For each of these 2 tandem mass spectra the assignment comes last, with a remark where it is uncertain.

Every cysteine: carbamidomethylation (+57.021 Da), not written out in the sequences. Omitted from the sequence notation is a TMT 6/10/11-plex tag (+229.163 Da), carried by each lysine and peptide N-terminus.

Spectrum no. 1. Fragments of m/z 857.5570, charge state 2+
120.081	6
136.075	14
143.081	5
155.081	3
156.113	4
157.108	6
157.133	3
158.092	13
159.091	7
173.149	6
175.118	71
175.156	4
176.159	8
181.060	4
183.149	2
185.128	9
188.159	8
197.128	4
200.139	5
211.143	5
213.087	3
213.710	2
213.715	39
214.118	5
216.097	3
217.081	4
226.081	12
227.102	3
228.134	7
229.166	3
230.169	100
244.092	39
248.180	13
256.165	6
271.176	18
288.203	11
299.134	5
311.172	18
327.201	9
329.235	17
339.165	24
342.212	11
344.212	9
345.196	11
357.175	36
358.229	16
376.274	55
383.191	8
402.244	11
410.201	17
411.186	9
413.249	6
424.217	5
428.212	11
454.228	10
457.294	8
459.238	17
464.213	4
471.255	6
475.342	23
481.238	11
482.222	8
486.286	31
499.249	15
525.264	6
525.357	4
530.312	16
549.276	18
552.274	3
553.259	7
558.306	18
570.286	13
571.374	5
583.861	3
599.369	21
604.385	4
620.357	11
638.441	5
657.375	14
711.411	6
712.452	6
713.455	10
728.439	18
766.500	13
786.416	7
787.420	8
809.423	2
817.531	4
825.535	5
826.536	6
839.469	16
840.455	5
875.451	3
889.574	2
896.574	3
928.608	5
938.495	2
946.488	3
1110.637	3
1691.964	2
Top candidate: QQILLATQLVK with an M+1 precursor, 0.85; or something else, 0.15
Elemental formula: C73[13C]8H143N17[15N]2O20
Intensity explained: 25%
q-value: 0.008
Order not fixed by the main ion series: T7-L9
Interpreted peaks: [(230.169, "tag ion"), (376.274, "y1"), (486.286, "b2"), (475.342, "y2"), (599.369, "b3"), (358.229, "b1"), (713.455, "b4 isotope"), (712.452, "b4"), (826.536, "b5 isotope"), (825.535, "b5"), (571.374, "a3"), (817.531, "y5"), (896.574, "b6")]

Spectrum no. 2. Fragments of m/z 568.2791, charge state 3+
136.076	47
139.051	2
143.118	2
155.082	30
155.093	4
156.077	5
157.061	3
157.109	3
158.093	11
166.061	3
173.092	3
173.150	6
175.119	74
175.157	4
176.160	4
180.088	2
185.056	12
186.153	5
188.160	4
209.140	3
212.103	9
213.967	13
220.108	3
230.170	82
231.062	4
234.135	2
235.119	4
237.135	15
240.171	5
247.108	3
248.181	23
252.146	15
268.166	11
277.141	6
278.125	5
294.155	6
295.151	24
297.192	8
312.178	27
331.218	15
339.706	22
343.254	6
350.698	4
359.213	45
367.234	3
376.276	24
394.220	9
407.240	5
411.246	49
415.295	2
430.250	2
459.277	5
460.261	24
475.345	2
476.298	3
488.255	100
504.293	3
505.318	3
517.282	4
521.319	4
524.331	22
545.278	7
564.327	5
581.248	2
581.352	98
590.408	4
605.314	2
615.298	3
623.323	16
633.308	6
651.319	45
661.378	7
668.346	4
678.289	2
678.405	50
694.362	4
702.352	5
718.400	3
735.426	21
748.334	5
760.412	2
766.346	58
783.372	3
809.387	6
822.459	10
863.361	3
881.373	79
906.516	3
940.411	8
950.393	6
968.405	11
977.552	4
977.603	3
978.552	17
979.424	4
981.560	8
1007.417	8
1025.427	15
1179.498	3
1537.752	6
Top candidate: EEYDDSGPGIVHR, 0.75; or something else, 0.25
Interpreted peaks: [(488.255, "b2"), (581.352, "y5"), (230.170, "tag ion"), (881.373, "b5"), (175.119, "y1"), (766.346, "b4"), (678.405, "y6"), (411.246, "y3"), (136.076, "imm(Y)"), (651.319, "b3"), (359.213, "b1"), (155.082, "int. GP"), (312.178, "y2"), (295.151, "y2-NH3"), (460.261, "a2"), (524.331, "y4"), (339.706, "y6++"), (735.426, "y7"), (623.323, "a3"), (237.135, "int. VH"), (331.218, "a1"), (1025.427, "b7"), (158.093, "y1-NH3"), (968.405, "b6"), (268.166, "int. PGI"), (822.459, "y8"), (394.220, "y3-NH3"), (212.103, "int. GPG"), (940.411, "a6"), (1007.417, "b7-H2O"), (661.378, "y6-NH3"), (633.308, "b3-H2O"), (950.393, "b6-H2O"), (748.334, "b4-H2O"), (407.240, "int. GIVH"), (564.327, "y5-NH3"), (231.062, "int. DD"), (718.400, "y7-NH3"), (367.234, "int. PGIV"), (209.140, "int. VH-CO"), (1179.498, "b9"), (157.109, "y1-H2O"), (863.361, "b5-H2O"), (504.293, "int. PGIVH")]

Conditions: The proteins had been digested by trypsin. Instrument of acquisition: Q Exactive HF. Note that fragments of known charge are reported as if singly charged.